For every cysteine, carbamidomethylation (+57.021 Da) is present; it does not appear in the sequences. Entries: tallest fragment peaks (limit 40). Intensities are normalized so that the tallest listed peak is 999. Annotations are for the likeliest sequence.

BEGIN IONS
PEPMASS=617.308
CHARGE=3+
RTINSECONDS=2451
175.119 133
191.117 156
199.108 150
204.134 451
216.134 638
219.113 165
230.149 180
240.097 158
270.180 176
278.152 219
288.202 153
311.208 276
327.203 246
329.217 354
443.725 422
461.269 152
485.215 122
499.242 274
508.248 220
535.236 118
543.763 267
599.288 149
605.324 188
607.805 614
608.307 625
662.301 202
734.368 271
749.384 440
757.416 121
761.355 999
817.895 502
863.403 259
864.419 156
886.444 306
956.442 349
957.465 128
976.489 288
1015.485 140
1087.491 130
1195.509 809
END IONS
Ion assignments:
b2-NH3 199.108
y2 204.134
b2 216.134
b3-H2O 311.208
internal-PTK 327.203
b3 329.217
y9 2+ 485.215
y5 535.236
y12 2+ 662.301
y14 2+ 761.355
y15 2+ 817.895
y11 1195.509
Sequence: SKLPTKPEASFEDTDGK (fairly high)
PTMs: none
Molecular formula: C80H128N20O30
Intensity explained: 42%
Backbone bonds with an ion: 7 of 16
Probably co-isolated: FAEHGETLAMK (2+, m/z 617.30): b2 219.113, y2 278.152, y7 749.384, y8 886.444, b9 956.442, y9 1015.485, b10 1087.491

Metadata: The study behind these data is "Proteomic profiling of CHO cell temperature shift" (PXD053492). The sample comes from Cricetulus griseus. Sample conditions: strain: CHO-K1 (monoclonal antibody producing); material: cells; medium: SFM-II; treatment: 37 °C (no shift). Enzyme used for proteolysis: trypsin. The spectra come from Orbitrap Eclipse, and fragmentation was by HCD.